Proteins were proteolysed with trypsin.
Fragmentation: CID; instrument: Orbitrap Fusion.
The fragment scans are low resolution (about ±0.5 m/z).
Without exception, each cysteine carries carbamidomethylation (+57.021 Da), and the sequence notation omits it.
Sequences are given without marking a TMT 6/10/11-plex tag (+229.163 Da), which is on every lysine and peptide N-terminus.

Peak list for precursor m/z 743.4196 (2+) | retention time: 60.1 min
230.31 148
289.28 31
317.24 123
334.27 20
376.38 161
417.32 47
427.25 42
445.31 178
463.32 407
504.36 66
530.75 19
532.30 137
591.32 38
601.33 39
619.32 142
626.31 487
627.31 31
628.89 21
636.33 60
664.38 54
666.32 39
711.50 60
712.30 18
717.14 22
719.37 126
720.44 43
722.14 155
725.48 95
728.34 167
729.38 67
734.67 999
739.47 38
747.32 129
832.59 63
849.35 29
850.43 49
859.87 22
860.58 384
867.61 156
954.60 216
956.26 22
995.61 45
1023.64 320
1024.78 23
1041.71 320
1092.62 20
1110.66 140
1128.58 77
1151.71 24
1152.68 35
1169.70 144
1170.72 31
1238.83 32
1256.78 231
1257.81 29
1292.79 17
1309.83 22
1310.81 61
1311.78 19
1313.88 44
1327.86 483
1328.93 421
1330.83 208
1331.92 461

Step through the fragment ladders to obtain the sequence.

The precursor has m/z 743.4196 and charge 2+, which gives a neutral mass of 1484.825 Da.

The y-ion series, read from the C-terminus, with a start of 19.018 (water plus a proton):
y1 376.38: +357.36 = K(+229.16)
y2 463.32: +86.94 = S
y3 626.31: +162.99 = Y
y4 739.47: +113.16 = L/I
y5 867.61: +128.14 = Q
y6 954.60: +86.99 = S
y7 1041.71: +87.11 = S
y8 1169.70: +127.99 = Q
Step from the final y ion to the whole peptide (MH+): 316.13 = S with the terminal +229.16

Beginning at a proton (1.007), read the b ions from the N-terminus:
b1 317.24: +316.23 = S with the terminal +229.16
b2 445.31: +128.07 = Q
b3 532.30: +86.99 = S
b4 619.32: +87.02 = S
b5 747.32: +128.00 = Q
b6 860.58: +113.26 = L/I
b7 1023.64: +163.06 = Y
b8 1110.66: +87.02 = S
From the final b ion to the whole peptide (MH+ minus water): 357.16 = K(+229.16)

Spectrum assigned to SQSSQLYSK (calc. 1484.824 Da). Telling L from I takes more than these masses.

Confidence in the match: 99%
Labelled peaks: a1+ at 289.28, b1+ at 317.24, y1+ at 376.38, a2+ at 417.32, b2-H2O+ at 427.25, b2+ at 445.31, y2+ at 463.32, a3+ at 504.36, b3+ at 532.30, a4+ at 591.32, b4-H2O+ at 601.33, b4+ at 619.32, y3+ at 626.31, y3+ iso1 at 627.31, a5+ at 719.37, parent-H2O++ at 734.67, y4+ at 739.47, b5+ at 747.32, a6+ at 832.59, b6+ at 860.58, y5+ at 867.61, y6+ at 954.60, a7+ at 995.61, b7+ at 1023.64, b7+ iso1 at 1024.78, y7+ at 1041.71, b8-H2O+ at 1092.62, b8+ at 1110.66, y8-H2O+ at 1151.71, y8-NH3+ at 1152.68, y8+ at 1169.70, y8+ iso1 at 1170.72